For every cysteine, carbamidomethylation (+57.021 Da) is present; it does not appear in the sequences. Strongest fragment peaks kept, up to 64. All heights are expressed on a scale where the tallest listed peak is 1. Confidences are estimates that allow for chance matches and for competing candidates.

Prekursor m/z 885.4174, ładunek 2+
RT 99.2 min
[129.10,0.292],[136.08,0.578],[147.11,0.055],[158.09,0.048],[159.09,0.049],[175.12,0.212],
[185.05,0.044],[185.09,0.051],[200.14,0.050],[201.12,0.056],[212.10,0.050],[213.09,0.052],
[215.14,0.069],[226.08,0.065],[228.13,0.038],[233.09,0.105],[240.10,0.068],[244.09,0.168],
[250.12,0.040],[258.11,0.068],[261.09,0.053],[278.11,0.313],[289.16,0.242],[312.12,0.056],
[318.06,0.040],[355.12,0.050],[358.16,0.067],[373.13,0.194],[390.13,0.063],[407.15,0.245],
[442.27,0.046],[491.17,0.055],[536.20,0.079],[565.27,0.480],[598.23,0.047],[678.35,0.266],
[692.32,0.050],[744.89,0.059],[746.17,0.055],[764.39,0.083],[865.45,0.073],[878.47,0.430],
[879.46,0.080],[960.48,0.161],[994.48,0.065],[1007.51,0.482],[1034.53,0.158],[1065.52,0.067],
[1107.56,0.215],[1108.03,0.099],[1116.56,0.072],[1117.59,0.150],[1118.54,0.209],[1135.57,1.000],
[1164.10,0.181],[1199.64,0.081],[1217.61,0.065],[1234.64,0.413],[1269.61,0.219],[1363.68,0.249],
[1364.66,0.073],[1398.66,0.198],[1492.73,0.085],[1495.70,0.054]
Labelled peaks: 175.12 y1; 289.16 y2; 565.27 y4; 678.35 y5; 878.47 y7; 1007.51 y8; 1135.57 y9; 1234.64 y10; 1363.68 y11; 1492.73 y12; 278.11 b2; 407.15 b3; 536.20 b4; 158.09 y1-NH3; 1118.54 y9-NH3; 1217.61 y10-NH3; 261.09 b2-NH3; 390.13 b3-NH3; 250.12 a2; 200.14 internal VQ-CO; 201.12 internal SL; 226.08 internal NE-H2O; 228.13 internal VQ; 240.10 internal QE-H2O; 244.09 internal NE; 258.11 internal QE; 355.12 internal NEE-H2O; 358.16 internal EEV; 373.13 internal NEE; 136.08 immonium Y
Peptide call: YNEEVQESLIFENR - 0.99
Chemical formula: C77H116N20O28
Theoretical neutral mass: 1768.8268 Da
Precursor mass error: -3.7 ppm
Intensity explained: 67%
Cleavages seen: 10 of 13
Protein's organism: Mytilus edulis
Residues whose order the peaks leave open: Y1-N2, S8-L9, F11-E12

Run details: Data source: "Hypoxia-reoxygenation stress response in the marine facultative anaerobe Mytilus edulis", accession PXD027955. The sample analysed here came from Mytilus edulis. Experimental condition: material: digestive gland mitochondria; extract: phosphoprotein enrichment; treatment: hypoxia-reoxygenation (10 min anoxia, 15 min reoxygenation). Proteolysis: trypsin. Instrument for these spectra: Q Exactive.